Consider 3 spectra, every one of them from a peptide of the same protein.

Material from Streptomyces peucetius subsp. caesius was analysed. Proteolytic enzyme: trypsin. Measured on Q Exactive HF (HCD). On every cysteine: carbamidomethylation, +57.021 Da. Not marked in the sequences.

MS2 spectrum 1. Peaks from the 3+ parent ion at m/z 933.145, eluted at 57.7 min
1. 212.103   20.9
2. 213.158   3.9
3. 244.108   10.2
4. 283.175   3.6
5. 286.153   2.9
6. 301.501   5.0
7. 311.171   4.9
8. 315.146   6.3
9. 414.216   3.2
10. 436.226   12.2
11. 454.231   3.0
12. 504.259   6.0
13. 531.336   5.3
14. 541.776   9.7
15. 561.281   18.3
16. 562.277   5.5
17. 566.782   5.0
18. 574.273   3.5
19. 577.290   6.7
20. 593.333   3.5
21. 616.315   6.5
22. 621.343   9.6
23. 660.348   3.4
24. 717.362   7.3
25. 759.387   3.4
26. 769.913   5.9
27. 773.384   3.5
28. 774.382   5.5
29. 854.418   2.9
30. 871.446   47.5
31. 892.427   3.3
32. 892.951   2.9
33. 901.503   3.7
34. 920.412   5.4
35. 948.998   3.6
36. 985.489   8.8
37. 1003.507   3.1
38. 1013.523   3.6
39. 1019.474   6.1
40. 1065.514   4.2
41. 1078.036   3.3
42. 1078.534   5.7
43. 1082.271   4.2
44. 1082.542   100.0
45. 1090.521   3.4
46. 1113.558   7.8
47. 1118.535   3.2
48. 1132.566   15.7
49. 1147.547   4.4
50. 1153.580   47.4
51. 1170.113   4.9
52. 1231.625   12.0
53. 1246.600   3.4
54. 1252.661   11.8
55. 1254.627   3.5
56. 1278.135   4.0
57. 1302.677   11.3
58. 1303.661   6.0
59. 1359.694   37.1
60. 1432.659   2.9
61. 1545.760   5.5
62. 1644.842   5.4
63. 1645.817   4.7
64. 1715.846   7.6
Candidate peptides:
#1 IVGDVHPDVAEVAGWVAPNPGGVGPMTR (secure)
Fragment matches:
1. 212.103   20.9 int. PN
2. 213.158   3.9 b2
3. 244.108   10.2 int. GW
4. 283.175   3.6 unassigned
5. 286.153   2.9 int. WV
6. 301.501   5.0 unassigned
7. 311.171   4.9 b6²⁺
8. 315.146   6.3 int. AGW
9. 414.216   3.2 unassigned
10. 436.226   12.2 y9²⁺
11. 454.231   3.0 unassigned
12. 504.259   6.0 y4
13. 531.336   5.3 unassigned
14. 541.776   9.7 y11²⁺
15. 561.281   18.3 y5
16. 562.277   5.5 unassigned
17. 566.782   5.0 b11²⁺
18. 574.273   3.5 unassigned
19. 577.290   6.7 y12²⁺
20. 593.333   3.5 unassigned
21. 616.315   6.5 b12²⁺
22. 621.343   9.6 b6
23. 660.348   3.4 y6
24. 717.362   7.3 y7
25. 759.387   3.4 unassigned
26. 769.913   5.9 unassigned
27. 773.384   3.5 b15²⁺
28. 774.382   5.5 y8
29. 854.418   2.9 y9-NH3
30. 871.446   47.5 y9
31. 892.427   3.3 unassigned
32. 892.951   2.9 unassigned
33. 901.503   3.7 unassigned
34. 920.412   5.4 unassigned
35. 948.998   3.6 unassigned
36. 985.489   8.8 y10
37. 1003.507   3.1 b10
38. 1013.523   3.6 unassigned
39. 1019.474   6.1 unassigned
40. 1065.514   4.2 y11-NH3
41. 1078.036   3.3 unassigned
42. 1078.534   5.7 unassigned
43. 1082.271   4.2 unassigned
44. 1082.542   100.0 y11
45. 1090.521   3.4 unassigned
46. 1113.558   7.8 unassigned
47. 1118.535   3.2 unassigned
48. 1132.566   15.7 b11
49. 1147.547   4.4 unassigned
50. 1153.580   47.4 y12
51. 1170.113   4.9 unassigned
52. 1231.625   12.0 b12
53. 1246.600   3.4 unassigned
54. 1252.661   11.8 y13
55. 1254.627   3.5 unassigned
56. 1278.135   4.0 unassigned
57. 1302.677   11.3 b13
58. 1303.661   6.0 b27-NH3²⁺
59. 1359.694   37.1 b14
60. 1432.659   2.9 unassigned
61. 1545.760   5.5 b15
62. 1644.842   5.4 b16
63. 1645.817   4.7 unassigned
64. 1715.846   7.6 b17

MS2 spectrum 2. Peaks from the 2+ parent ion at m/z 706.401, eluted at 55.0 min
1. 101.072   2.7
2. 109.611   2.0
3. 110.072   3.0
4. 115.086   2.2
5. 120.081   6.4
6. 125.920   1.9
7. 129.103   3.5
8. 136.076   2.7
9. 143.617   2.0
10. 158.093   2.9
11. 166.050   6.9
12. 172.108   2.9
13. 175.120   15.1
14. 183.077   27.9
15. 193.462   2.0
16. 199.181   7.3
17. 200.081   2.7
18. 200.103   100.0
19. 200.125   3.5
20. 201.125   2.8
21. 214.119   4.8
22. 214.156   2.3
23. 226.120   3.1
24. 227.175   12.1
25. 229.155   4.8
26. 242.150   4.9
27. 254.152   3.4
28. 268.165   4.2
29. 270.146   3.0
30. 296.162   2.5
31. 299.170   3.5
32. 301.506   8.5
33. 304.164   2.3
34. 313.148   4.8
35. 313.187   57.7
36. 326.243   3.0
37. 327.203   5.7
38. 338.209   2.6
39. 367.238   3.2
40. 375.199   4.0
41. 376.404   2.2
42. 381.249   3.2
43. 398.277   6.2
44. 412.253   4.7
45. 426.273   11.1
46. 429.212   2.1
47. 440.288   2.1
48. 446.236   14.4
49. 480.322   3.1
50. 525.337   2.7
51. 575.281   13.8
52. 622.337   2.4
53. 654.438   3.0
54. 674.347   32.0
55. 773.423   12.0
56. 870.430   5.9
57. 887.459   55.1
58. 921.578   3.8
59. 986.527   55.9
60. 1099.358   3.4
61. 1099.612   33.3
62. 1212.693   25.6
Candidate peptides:
#1 AQLLVNVVEAAER (secure)
Fragment matches:
1. 101.072   2.7 immonium Q
2. 109.611   2.0 unassigned
3. 110.072   3.0 unassigned
4. 115.086   2.2 unassigned
5. 120.081   6.4 unassigned
6. 125.920   1.9 unassigned
7. 129.103   3.5 unassigned
8. 136.076   2.7 unassigned
9. 143.617   2.0 unassigned
10. 158.093   2.9 y1-NH3
11. 166.050   6.9 unassigned
12. 172.108   2.9 a2
13. 175.120   15.1 y1
14. 183.077   27.9 b2-NH3
15. 193.462   2.0 unassigned
16. 199.181   7.3 int. LL-CO
17. 200.081   2.7 unassigned
18. 200.103   100.0 b2
19. 200.125   3.5 unassigned
20. 201.125   2.8 unassigned
21. 214.119   4.8 int. VN
22. 214.156   2.3 int. QL-CO
23. 226.120   3.1 unassigned
24. 227.175   12.1 int. LL
25. 229.155   4.8 unassigned
26. 242.150   4.9 int. QL
27. 254.152   3.4 unassigned
28. 268.165   4.2 unassigned
29. 270.146   3.0 unassigned
30. 296.162   2.5 b3-NH3
31. 299.170   3.5 unassigned
32. 301.506   8.5 unassigned
33. 304.164   2.3 y2
34. 313.148   4.8 unassigned
35. 313.187   57.7 b3
36. 326.243   3.0 int. LLV
37. 327.203   5.7 int. LVN
38. 338.209   2.6 unassigned
39. 367.238   3.2 unassigned
40. 375.199   4.0 y3
41. 376.404   2.2 unassigned
42. 381.249   3.2 unassigned
43. 398.277   6.2 a4
44. 412.253   4.7 int. VNVV
45. 426.273   11.1 b4
46. 429.212   2.1 y4-NH3
47. 440.288   2.1 int. LLVN
48. 446.236   14.4 y4
49. 480.322   3.1 unassigned
50. 525.337   2.7 b5
51. 575.281   13.8 y5
52. 622.337   2.4 unassigned
53. 654.438   3.0 unassigned
54. 674.347   32.0 y6
55. 773.423   12.0 y7
56. 870.430   5.9 y8-NH3
57. 887.459   55.1 y8
58. 921.578   3.8 unassigned
59. 986.527   55.9 y9
60. 1099.358   3.4 unassigned
61. 1099.612   33.3 y10
62. 1212.693   25.6 y11

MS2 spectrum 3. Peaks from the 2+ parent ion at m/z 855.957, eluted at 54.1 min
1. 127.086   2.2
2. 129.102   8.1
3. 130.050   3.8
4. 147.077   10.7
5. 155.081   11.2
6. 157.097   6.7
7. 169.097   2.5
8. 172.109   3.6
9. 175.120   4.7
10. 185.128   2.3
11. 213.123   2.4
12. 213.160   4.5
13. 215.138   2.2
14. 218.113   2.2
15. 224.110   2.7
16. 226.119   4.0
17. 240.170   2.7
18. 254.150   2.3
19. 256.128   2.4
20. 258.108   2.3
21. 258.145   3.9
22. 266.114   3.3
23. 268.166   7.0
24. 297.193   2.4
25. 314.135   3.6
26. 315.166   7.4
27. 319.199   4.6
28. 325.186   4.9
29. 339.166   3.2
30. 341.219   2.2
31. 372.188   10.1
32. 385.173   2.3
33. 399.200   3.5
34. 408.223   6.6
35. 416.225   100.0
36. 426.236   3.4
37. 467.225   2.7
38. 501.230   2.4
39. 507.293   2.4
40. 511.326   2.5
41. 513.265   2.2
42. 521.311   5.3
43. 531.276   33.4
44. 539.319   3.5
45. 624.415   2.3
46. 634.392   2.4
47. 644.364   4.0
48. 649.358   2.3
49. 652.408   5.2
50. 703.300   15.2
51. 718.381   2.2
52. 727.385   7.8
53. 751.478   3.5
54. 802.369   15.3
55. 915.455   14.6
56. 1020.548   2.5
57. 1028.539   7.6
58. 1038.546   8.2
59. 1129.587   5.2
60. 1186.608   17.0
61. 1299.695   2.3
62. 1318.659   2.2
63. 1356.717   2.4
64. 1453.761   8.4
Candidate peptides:
#1 GVTPGLGTLLVGDDPGSR (secure)
Fragment matches:
1. 127.086   2.2 int. PG-CO
2. 129.102   8.1 a2
3. 130.050   3.8 unassigned
4. 147.077   10.7 unassigned
5. 155.081   11.2 int. PG
6. 157.097   6.7 b2
7. 169.097   2.5 unassigned
8. 172.109   3.6 unassigned
9. 175.120   4.7 y1
10. 185.128   2.3 unassigned
11. 213.123   2.4 unassigned
12. 213.160   4.5 int. LV
13. 215.138   2.2 int. TL
14. 218.113   2.2 unassigned
15. 224.110   2.7 unassigned
16. 226.119   4.0 unassigned
17. 240.170   2.7 unassigned
18. 254.150   2.3 unassigned
19. 256.128   2.4 int. TPG
20. 258.108   2.3 unassigned
21. 258.145   3.9 b3
22. 266.114   3.3 unassigned
23. 268.166   7.0 int. PGL
24. 297.193   2.4 unassigned
25. 314.135   3.6 unassigned
26. 315.166   7.4 unassigned
27. 319.199   4.6 unassigned
28. 325.186   4.9 int. PGLG
29. 339.166   3.2 unassigned
30. 341.219   2.2 unassigned
31. 372.188   10.1 unassigned
32. 385.173   2.3 unassigned
33. 399.200   3.5 y4-NH3
34. 408.223   6.6 unassigned
35. 416.225   100.0 y4
36. 426.236   3.4 int. PGLGT
37. 467.225   2.7 unassigned
38. 501.230   2.4 unassigned
39. 507.293   2.4 b6-H2O
40. 511.326   2.5 unassigned
41. 513.265   2.2 unassigned
42. 521.311   5.3 unassigned
43. 531.276   33.4 unassigned
44. 539.319   3.5 int. PGLGTL
45. 624.415   2.3 unassigned
46. 634.392   2.4 unassigned
47. 644.364   4.0 unassigned
48. 649.358   2.3 unassigned
49. 652.408   5.2 unassigned
50. 703.300   15.2 y7
51. 718.381   2.2 y15-H2O²⁺
52. 727.385   7.8 y15²⁺
53. 751.478   3.5 unassigned
54. 802.369   15.3 y8
55. 915.455   14.6 y9
56. 1020.548   2.5 unassigned
57. 1028.539   7.6 y10
58. 1038.546   8.2 unassigned
59. 1129.587   5.2 y11
60. 1186.608   17.0 y12
61. 1299.695   2.3 y13
62. 1318.659   2.2 unassigned
63. 1356.717   2.4 y14
64. 1453.761   8.4 y15

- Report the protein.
  Bifunctional protein FolD (folD, A0ABY6IAA0).

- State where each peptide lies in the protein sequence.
  GVTPGLGTLLVGDDPGSR (30-47), IVGDVHPDVAEVAGWVAPNPGGVGPMTR (241-268), AQLLVNVVEAAER (269-281).

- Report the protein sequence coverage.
  Residues covered: 59; residues in the protein: 289; coverage: 20%.